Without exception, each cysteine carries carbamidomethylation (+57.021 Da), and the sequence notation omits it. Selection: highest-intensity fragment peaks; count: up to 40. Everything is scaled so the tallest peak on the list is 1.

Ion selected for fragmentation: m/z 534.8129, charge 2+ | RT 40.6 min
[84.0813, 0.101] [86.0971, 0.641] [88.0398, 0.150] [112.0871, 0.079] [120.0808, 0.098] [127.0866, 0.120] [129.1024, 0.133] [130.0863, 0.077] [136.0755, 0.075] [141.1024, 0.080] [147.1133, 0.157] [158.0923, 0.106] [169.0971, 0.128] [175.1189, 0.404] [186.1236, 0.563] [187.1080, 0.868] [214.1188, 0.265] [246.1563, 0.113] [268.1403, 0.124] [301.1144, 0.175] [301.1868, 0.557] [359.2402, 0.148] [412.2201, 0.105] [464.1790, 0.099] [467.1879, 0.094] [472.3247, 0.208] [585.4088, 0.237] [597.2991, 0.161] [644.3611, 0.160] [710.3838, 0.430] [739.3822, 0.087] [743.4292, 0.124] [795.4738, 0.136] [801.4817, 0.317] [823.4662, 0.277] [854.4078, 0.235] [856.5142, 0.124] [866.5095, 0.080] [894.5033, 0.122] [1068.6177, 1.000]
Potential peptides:
1. (pyro)-QRSELLIAR [almost certain, 99%]
Calculated monoisotopic mass: 1067.6087 Da
Precursor error: +2.3 ppm
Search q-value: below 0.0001
Source protein: LTD domain-containing protein (A0A5K4FFR4)
Protein positions: 307-315
Species: Schistosoma mansoni
Observed mass: 1067.611 Da
Order not fixed by the main ion series: Q1-R2, S3-E4
Fragment ions: 175.1189 y1 | 246.1563 y2 | 359.2402 y3 | 472.3247 y4 | 585.4088 y5 | 801.4817 y7 | 268.1403 b2 | 597.2991 b5 | 710.3838 b6 | 823.4662 b7 | 894.5033 b8 | 158.0923 y1-NH3 | 467.1879 b4-NH3 | 795.4738 a7 | 866.5095 a8 | 1068.6177 prec | 86.0971 Imm-L/I | 112.0871 Imm-R-NH3

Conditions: Origin (species): Schistosoma mansoni. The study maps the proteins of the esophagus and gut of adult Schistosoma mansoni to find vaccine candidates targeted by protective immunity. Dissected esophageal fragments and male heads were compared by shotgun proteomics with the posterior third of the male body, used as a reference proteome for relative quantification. The enzyme used for digestion was trypsin.